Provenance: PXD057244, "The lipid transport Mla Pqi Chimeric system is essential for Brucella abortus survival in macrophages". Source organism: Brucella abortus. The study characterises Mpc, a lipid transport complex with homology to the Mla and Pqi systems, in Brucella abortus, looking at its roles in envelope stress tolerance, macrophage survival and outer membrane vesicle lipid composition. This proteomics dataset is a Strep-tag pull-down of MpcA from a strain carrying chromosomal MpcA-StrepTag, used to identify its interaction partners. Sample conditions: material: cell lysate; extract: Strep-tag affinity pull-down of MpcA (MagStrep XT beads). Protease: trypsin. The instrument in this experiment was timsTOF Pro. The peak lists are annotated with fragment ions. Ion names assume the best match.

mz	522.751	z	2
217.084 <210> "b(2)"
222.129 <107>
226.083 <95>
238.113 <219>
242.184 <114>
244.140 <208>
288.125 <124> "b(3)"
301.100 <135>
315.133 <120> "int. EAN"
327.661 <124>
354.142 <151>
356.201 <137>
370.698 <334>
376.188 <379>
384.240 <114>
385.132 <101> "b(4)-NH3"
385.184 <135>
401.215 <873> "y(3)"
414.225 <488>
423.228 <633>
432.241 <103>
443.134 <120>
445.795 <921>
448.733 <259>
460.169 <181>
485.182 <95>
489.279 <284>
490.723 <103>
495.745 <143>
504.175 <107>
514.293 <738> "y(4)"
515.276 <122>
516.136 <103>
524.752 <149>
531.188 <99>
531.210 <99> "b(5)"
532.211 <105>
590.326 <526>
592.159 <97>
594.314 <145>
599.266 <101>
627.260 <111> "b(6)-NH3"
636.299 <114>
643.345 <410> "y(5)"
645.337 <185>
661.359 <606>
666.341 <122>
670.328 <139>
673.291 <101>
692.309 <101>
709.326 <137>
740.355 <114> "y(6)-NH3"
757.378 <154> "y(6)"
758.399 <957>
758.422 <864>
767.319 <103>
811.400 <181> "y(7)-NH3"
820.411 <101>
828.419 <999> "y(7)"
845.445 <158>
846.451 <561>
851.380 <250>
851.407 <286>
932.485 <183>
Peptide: SEANELPER
Confidence: almost certain, 99%
Next best: none close
Modifications: none
Chemical formula: C42H69N13O18
Explained intensity: 26%
Backbone bonds with an ion: 5 of 8
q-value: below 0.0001
Source protein: Electron transfer flavoprotein-ubiquinone oxidoreductase (BruAb1_0640, Q57EB9)
Protein's organism: Brucella abortus
Observed mass: 1043.487 Da
Stretches of unproven order: S1-E2, P7-R9
Apparently also in the isolation window: LSSPATLNSR (2+), giving y(4) 489.28 | y(5) 590.33 | y(7) 758.42 | y(9) 932.49